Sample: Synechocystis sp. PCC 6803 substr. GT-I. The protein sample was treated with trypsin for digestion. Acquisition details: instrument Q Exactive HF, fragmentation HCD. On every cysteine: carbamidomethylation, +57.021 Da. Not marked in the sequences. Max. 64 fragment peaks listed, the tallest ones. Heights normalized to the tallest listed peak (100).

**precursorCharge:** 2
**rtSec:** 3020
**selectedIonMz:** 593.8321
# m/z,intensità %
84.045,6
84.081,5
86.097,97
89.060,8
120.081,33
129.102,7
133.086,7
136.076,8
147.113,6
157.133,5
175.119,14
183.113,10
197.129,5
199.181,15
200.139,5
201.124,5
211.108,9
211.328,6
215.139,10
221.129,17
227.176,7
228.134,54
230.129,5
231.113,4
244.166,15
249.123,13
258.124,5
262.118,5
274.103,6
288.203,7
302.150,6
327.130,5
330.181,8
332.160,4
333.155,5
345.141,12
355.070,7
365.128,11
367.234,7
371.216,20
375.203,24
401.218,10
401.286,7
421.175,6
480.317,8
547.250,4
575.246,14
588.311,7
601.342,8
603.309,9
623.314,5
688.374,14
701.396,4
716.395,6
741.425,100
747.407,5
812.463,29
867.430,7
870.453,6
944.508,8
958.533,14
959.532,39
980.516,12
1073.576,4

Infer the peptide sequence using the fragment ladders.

The precursor, m/z 593.8321 with charge state 2+, has neutral mass 1185.650 Da.

y series (read from the C-terminus; start 19.018, water plus a proton):
y1 175.119: +156.101 = R
y2 288.203: +113.084 = L/I
y3 401.286: +113.083 = L/I
y(n) 741.425: +340.139 = an unresolved gap
y(n) 812.463: +71.038 = A
y(n) 959.532: +147.069 = F
y(n) 1073.576: +114.044 = N
From the final y ion to the full peptide (MH+): 113.08 = L/I

b series (read from the N-terminus; start 1.007, a proton):
b2 228.134: +227.127 = perhaps A + R, or L/I + N, or Q + V (order unknown)
b3 375.203: +147.069 = F

That gives LNFA<gap 340.139>LLR; these steps do not settle the rest. Mass does not tell L from I, so L stands for either.

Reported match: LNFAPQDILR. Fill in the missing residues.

The gap of 340.139 is PQD, calculated 340.138.
Calculated mass 1185.651 Da; observed 1185.650 Da.

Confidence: almost certain
Annotated peaks:
741.425	y6
86.097	imm L/I
228.134	b2
959.532	y8
120.081	imm F
812.463	y7
375.203	b3
371.216	y6²⁺
199.181	int IL-CO
175.119	y1
211.108	b2-NH3
227.176	int IL
288.203	y2
401.286	y3
84.045	imm Q-NH3
200.139	a2
333.155	int NFA
262.118	int NF
1073.576	y9